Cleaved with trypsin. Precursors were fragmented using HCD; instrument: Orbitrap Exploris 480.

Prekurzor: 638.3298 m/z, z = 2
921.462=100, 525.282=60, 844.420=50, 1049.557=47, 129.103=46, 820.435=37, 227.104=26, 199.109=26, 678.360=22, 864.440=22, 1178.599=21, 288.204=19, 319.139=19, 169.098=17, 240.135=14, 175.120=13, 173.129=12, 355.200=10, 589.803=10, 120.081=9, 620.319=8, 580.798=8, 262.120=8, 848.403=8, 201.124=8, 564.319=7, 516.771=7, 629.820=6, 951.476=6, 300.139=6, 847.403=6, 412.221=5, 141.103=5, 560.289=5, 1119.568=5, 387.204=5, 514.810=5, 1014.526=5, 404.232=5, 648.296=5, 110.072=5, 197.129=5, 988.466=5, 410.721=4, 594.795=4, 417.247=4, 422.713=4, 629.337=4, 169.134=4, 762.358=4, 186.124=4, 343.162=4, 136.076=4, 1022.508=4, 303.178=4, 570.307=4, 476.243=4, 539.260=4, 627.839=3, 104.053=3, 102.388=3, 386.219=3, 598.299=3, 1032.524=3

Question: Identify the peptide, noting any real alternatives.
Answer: PEKGWNFELR (99%)

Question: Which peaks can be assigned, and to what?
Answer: y7 921.462, y8²⁺ 525.282, y8 1049.557, b2 227.104, a2 199.109, y5 678.360, y6 864.440, y9 1178.599, y2 288.204, y1 175.120, b3 355.200, y9²⁺ 589.803, F immonium 120.081, y9-H2O²⁺ 580.798, int(NF) 262.120, y4 564.319, y8-NH3²⁺ 516.771, precursor-NH3²⁺ 629.820, b4 412.221, y3 417.247, int(KG) 186.124, a5 570.307, b5 598.299, y8-NH3 1032.524

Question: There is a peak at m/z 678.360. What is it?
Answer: You are looking at y5 at m/z 678.360, which corresponds to the last 5 residues (NFELR), charge 1+.

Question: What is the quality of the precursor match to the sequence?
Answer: The computed m/z is 638.3277; the error is therefore +3.3 ppm.

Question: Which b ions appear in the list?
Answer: b2, b3, b4 and b5.